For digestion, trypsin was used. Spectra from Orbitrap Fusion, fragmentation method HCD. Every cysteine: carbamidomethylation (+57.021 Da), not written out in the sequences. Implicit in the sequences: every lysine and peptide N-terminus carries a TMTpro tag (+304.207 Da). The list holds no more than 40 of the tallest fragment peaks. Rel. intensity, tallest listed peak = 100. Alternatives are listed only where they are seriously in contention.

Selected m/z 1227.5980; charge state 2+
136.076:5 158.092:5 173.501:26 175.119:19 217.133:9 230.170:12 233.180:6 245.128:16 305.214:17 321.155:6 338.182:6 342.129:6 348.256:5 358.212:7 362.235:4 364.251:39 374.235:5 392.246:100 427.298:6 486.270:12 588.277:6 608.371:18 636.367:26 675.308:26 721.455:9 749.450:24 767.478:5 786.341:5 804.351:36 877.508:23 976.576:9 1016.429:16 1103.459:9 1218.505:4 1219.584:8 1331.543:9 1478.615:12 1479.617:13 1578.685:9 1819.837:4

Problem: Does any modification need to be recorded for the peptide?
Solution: No.

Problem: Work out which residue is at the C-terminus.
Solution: Arginine [R].

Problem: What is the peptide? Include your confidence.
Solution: SPFLQVFNNSPDESSYYR, 99%

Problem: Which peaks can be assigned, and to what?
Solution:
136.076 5 imm. Y
158.092 5 y1-NH3
173.501 26 ?
175.119 19 y1
217.133 9 internal-PF-CO
230.170 12 ?
233.180 6 ?
245.128 16 internal-PF
305.214 17 tag ion
321.155 6 y2-NH3
338.182 6 y2
342.129 6 internal-PDE
348.256 5 ?
358.212 7 internal-PFL
362.235 4 ?
364.251 39 a1
374.235 5 ?
392.246 100 b1
427.298 6 ?
486.270 12 internal-PFLQ
588.277 6 y4
608.371 18 a3
636.367 26 b3
675.308 26 y5
721.455 9 a4
749.450 24 b4
767.478 5 ?
786.341 5 y6-H2O
804.351 36 y6
877.508 23 b5
976.576 9 b6
1016.429 16 y8
1103.459 9 y9
1218.505 4 ?
1219.584 8 ?
1331.543 9 y11
1478.615 12 y12
1479.617 13 y12 M+1
1578.685 9 ?
1819.837 4 ?

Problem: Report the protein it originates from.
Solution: Protein transport protein SEC23 (Sec23b, A0A8I5ZKS5), residues 589 to 606 (not unique: other genes encoding it, 1).